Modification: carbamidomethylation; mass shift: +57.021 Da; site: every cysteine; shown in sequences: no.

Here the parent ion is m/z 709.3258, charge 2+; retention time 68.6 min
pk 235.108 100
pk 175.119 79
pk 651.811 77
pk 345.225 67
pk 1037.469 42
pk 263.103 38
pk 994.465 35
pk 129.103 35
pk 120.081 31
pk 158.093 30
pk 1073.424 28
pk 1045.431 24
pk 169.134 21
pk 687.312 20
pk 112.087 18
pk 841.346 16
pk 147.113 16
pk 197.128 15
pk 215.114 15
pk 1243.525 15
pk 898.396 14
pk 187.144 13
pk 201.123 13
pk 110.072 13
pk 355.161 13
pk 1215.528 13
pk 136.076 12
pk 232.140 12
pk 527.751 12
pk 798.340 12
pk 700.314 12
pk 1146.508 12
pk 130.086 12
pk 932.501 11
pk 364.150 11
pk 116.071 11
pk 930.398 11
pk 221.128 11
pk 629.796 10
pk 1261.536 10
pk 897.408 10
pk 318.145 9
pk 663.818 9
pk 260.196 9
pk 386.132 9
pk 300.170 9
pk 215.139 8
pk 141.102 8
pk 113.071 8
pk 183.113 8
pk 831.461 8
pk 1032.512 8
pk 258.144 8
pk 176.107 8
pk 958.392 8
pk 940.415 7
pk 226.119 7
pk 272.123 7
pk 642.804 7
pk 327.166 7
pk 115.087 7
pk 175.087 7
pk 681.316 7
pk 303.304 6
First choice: no confident match
Precursor neutral mass: 1416.637 Da

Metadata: Source organism: Mus musculus. Experimental condition: strain: C57BL/6J; material: isolated lung alveolar type 2 cells; genotype: Sftpc I73T knock-in with Emc3 deletion in AT2 cells (I73T/CreERT;Emc3 flox/flox). Proteolytic enzyme: trypsin. Spectra were acquired by HCD fragmentation; the instrument was Q Exactive HF.